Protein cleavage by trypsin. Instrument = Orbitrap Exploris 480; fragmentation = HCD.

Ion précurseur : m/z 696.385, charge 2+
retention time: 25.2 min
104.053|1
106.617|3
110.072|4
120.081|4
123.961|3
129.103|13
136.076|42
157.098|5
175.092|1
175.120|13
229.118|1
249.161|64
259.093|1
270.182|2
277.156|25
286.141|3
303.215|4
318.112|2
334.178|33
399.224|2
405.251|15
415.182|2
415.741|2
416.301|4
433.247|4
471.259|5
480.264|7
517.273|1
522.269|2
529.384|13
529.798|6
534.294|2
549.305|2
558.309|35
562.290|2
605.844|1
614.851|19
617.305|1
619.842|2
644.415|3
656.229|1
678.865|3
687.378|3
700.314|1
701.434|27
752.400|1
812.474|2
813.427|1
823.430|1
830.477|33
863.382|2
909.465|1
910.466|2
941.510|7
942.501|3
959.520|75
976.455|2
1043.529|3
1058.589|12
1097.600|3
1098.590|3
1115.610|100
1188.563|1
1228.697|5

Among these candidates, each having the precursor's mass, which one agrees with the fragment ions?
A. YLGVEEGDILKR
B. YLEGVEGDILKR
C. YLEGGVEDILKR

Chosen: A (YLGVEEGDILKR). How many b and y ions does each candidate match? 21 for A, 16 for B and 12 for C.

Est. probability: 99%
Assignments: 175.120 y1, 303.215 y2, 416.301 y3, 529.384 y4, 644.415 y5, 701.434 y6, 830.477 y7, 415.741 y7^2+, 959.520 y8, 480.264 y8^2+, 1058.589 y9, 529.798 y9^2+, 1115.610 y10, 558.309 y10^2+, 1228.697 y11, 614.851 y11^2+, 277.156 b2, 334.178 b3, 433.247 b4, 562.290 b5, 863.382 b8, 812.474 y7-18, 941.510 y8-18, 942.501 y8-17, 471.259 y8-18^2+, 1097.600 y10-18, 1098.590 y10-17, 549.305 y10-18^2+, 605.844 y11-18^2+, 249.161 a2, 405.251 a4, 534.294 a5, 687.378 precursor-18^2+, 129.103 internal GV-28, 157.098 internal GV, 229.118 internal VE, 259.093 internal EE, 270.182 internal LGV, 286.141 internal GVE, 399.224 internal LGVE, 415.182 internal GVEE, 136.076 imm Y